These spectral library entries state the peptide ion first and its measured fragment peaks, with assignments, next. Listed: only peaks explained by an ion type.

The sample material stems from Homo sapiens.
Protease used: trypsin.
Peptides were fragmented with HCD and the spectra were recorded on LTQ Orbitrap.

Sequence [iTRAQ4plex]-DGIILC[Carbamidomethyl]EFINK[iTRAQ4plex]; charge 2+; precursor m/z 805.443
[120.081,0.09] = Imm-F
[133.043,0.01] = Imm-C(cam)
[260.140,0.16] = b1
[274.121,0.02] = internal LC[Carbamidomethyl]
[274.191,0.01] = y1-NH3
[290.080,0.02] = internal C[Carbamidomethyl]E
[291.218,0.26] = y1
[317.161,0.21] = b2
[387.250,0.02] = y2-H2O
[388.235,0.21] = y2-NH3
[402.250,1.00] = a3
[405.261,0.43] = y2
[412.235,0.03] = b3-H2O
[430.245,0.69] = b3
[437.150,0.04] = internal C[Carbamidomethyl]EF
[515.334,0.08] = a4
[518.345,0.19] = y3
[543.329,0.33] = b4
[628.418,0.02] = a5
[656.413,0.11] = b5
[665.414,0.15] = y4
[776.451,0.02] = y5-H2O
[794.456,0.04] = y5
[796.441,0.01] = precursor-H2O^2
[796.946,0.02] = precursor-NH3^2
[954.489,0.04] = y6
[1067.569,0.03] = y7
Reliability: 99%

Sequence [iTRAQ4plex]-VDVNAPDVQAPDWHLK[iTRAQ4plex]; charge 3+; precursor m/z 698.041
[110.071,0.29] = Imm-H
[141.102,0.10] = internal AP-CO
[145.108,0.23] = intact tag
[159.091,0.10] = Imm-W
[169.097,0.05] = internal AP
[185.092,0.08] = internal PD-CO
[213.087,0.37] = internal PD
[244.178,0.05] = b1
[271.183,0.05] = y3^2
[284.124,0.05] = internal APD
[291.215,1.00] = y1
[324.146,0.10] = internal WH
[355.708,0.09] = y4-NH3^2
[359.206,0.29] = b2
[364.223,0.05] = y4^2
[404.300,0.77] = y2
[430.280,0.06] = a3
[458.274,0.15] = b3
[470.262,0.16] = y6^2
[541.359,0.29] = y3
[572.317,0.39] = b4
[615.360,0.05] = a5
[643.354,0.68] = b5
[649.306,0.07] = internal PDWHL
[727.439,0.23] = y4
[855.433,0.14] = b7
[939.517,0.08] = y6
Reliability: 99%

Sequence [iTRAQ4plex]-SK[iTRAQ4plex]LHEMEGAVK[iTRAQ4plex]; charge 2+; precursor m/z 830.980
[110.071,0.07] = Imm-H
[274.190,0.06] = y1-NH3
[291.218,1.00] = y1
[390.286,0.51] = y2
[442.268,0.07] = b5^2
[461.324,0.15] = y3
[476.350,0.10] = a2
[486.334,0.24] = b2-H2O
[504.344,0.22] = b2
[507.789,0.05] = b6^2
[518.344,0.44] = y4
[589.432,0.20] = a3
[600.823,0.13] = b8^2
[617.429,0.35] = b3
[636.336,0.10] = b9^2
[647.389,0.13] = y5
[715.411,0.04] = y10^2
[715.908,0.04] = y10^2 13C
[726.494,0.08] = a4
[754.486,0.16] = b4
[778.432,0.12] = y6
[821.971,0.08] = precursor-H2O^2
[883.529,0.05] = b5
[1044.528,0.04] = y8
Reliability: 99%